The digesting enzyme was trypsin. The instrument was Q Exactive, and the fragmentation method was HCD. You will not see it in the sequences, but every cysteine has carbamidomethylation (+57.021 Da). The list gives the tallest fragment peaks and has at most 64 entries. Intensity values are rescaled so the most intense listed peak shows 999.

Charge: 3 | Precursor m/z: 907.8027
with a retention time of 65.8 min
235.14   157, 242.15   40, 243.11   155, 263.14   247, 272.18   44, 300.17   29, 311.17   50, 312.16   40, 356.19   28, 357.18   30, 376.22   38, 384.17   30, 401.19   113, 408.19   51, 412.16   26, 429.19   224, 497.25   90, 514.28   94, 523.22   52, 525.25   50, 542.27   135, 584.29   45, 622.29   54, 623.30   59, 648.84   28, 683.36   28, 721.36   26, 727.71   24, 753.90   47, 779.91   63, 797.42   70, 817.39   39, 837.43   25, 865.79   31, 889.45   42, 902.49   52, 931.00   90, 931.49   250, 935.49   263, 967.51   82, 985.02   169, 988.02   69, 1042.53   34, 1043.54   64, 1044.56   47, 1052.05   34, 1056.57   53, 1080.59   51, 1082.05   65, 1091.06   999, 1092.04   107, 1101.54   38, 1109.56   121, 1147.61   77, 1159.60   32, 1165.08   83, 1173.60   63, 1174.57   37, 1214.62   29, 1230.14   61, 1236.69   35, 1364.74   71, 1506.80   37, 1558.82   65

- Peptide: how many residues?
  24 amino acid residues.

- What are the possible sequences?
  VYIQDQNGPISPLHDIPLVVDCTK (prob. 99%)

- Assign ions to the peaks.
  235.14 [a2] | 263.14 [b2] | 357.18 [internal IQD] | 376.22 [b3] | 408.19 [y3] | 514.28 [y9-NH3 2+] | 523.22 [y4] | 622.29 [y5] | 648.84 [y11 2+] | 721.36 [y6] | 753.90 [y13 2+] | 797.42 [y14 2+] | 902.49 [y16 2+] | 931.00 [y17 2+] | 931.49 [y8] | 935.49 [b17-H2O 2+] | 988.02 [y18 2+] | 1043.54 [y19-NH3 2+] | 1052.05 [y19 2+] | 1109.56 [y20 2+] | 1159.60 [y10] | 1165.08 [y21-NH3 2+] | 1173.60 [y21 2+] | 1230.14 [y22 2+] | 1506.80 [y13]

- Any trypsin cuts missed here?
  None.

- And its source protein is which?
  Inorganic pyrophosphatase (PSYICH_LOCUS2874, A0A9P0CF18), residues 70 to 93.

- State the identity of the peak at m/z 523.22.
  The peak at m/z 523.22 is y4: the last 4 residues (DCTK), charge 1+.